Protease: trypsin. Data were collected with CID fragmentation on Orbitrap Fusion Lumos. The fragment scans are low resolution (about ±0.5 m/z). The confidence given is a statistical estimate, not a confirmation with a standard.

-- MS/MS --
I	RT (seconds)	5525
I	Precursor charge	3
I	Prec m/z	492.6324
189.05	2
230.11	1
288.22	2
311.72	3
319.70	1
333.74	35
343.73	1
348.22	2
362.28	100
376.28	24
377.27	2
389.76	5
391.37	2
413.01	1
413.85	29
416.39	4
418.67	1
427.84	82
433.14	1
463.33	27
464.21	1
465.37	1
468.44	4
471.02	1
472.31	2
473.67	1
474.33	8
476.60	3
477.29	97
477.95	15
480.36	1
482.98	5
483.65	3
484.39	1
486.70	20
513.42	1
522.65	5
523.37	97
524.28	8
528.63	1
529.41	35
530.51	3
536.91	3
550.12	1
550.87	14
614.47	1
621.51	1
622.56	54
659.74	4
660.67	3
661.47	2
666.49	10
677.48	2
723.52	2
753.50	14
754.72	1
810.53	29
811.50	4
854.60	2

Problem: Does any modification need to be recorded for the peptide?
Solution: Yes - a TMT 6/10/11-plex tag on the N-terminus and a TMT 6/10/11-plex tag on K9.

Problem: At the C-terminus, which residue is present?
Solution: K = lysine.

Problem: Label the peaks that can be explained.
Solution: 376.28: y1, 523.37: y2, 622.56: y3, 311.72: y3(2+), 753.50: y4, 810.53: y5, 474.33: y6(2+), 416.39: b2, 529.41: b3, 666.49: b4, 333.74: b4(2+), 723.52: b5, 362.28: b5(2+), 427.84: b6(2+), 477.29: b7(2+), 550.87: b8(2+), 468.44: b7-H2O(2+), 486.70: prec-H2O(3+), 524.28: y2 iso1, 530.51: b3 iso1, 811.50: y5 iso1

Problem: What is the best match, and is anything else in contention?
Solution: (+229.16)-SVLHGMVFK(+229.16)
Confidence: confident, 99%

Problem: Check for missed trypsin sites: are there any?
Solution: Missed cleavages: none.

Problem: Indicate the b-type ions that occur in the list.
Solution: b2, b3, b4, b5, b6, b7 and b8.